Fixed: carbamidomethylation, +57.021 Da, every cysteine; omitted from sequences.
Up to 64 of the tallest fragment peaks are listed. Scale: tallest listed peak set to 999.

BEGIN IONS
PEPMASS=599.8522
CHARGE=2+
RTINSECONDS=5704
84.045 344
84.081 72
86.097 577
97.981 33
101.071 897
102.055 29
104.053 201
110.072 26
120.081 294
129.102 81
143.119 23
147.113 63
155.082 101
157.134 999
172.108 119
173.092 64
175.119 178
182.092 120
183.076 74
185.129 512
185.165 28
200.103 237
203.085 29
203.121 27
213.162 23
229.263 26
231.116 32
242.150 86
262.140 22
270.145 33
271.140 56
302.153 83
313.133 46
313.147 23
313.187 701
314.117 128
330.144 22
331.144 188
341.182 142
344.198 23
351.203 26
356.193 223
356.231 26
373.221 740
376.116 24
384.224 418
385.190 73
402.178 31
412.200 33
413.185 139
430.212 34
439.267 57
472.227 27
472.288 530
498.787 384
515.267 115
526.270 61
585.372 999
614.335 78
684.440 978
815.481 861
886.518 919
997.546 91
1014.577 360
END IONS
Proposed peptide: AIQAMVIVPTR [0.99]
Matched intensity: 86%; From protein: ATP-dependent RNA helicase cgh-1 (cgh-1, Q95YF3); Precursor neutral mass: 1197.690 Da; Stretches of unproven order: A1-I2, P9-T10
Labelled peaks:
84.05: imm Q-NH3
86.10: imm L/I
101.07: imm Q
104.05: imm M
157.13: a2
172.11: internal QA-CO
175.12: y1
185.13: b2
185.17: internal VI-CO
200.10: internal QA
203.09: internal AM
203.12: internal MV-CO
213.16: internal VI
231.12: internal MV
242.15: internal IQ
302.15: internal AMV
313.19: b3
331.14: internal QAM
344.20: internal MVI
356.19: y3-NH3
356.23: a4
373.22: y3
384.22: b4
430.21: internal QAMV
472.29: y4
498.79: y9-H2O++
515.27: b5
585.37: y5
614.34: b6
684.44: y6
815.48: y7
886.52: y8
997.55: y9-NH3
1014.58: y9

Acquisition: The analysed material came from Caenorhabditis elegans. Proteins were digested with trypsin. Fragmentation: HCD; instrument: Q Exactive HF.